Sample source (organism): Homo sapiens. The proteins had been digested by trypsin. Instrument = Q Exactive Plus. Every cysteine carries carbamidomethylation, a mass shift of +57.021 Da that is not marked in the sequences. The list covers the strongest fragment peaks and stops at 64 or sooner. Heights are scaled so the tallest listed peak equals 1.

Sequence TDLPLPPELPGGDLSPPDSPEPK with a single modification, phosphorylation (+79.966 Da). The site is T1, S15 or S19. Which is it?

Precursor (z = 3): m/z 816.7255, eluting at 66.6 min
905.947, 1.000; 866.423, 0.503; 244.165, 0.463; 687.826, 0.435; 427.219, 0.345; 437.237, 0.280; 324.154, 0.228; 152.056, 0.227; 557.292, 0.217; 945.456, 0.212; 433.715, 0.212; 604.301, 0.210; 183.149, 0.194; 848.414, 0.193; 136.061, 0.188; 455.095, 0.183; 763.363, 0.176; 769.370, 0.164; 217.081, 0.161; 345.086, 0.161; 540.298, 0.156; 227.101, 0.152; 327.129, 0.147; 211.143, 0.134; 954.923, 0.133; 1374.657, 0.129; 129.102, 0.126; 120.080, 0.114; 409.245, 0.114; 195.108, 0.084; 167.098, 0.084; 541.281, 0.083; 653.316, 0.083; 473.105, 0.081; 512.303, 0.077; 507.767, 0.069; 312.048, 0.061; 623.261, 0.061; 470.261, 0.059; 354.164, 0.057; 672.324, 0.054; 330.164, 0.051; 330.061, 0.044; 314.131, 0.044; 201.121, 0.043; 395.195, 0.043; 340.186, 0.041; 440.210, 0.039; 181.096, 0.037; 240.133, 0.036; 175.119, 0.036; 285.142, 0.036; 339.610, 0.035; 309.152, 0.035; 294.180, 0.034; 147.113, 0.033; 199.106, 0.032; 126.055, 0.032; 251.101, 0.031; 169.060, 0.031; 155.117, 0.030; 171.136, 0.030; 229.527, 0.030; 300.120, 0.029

The ion evidence from y8++ at 433.715, y5+ at 557.292 and y8+ at 866.423 matches a modified S15 and not a modification on S19. Agreement with b2+ at 217.081, b4+ at 427.219 and b5+ at 540.298 is found for S15 but not for T1. The peptide is TDLPLPPELPGGDLS[+79.9663]PPDSPEPK; the site is S15.

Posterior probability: 0.99
Peaks accounted for:
y1-H2O+ 129.102
y1+ 147.113
int(LP-CO) 183.149
int(PE-CO) 199.106
int(LP) 211.143
b2+ 217.081
int(PE) 227.101
y2+ 244.165
int(PDS) 300.120
int(SPE) 314.131
int(PPE) 324.154
int(PGGD) 327.129
b3+ 330.164
int(PEL) 340.186
b4+ 427.219
y8++ 433.715
int(LPPE) 437.237
int(PGGDL) 440.210
y4+ 470.261
a5+ 512.303
b5+ 540.298
y5+ 557.292
int(PPDSPE) 623.261
y6+ 672.324
y14-H3PO4++ 687.826
y7+ 769.370
y8-H2O+ 848.414
y8+ 866.423
y18-H3PO4++ 905.947
y18++ 954.923
y14-H3PO4+ 1374.657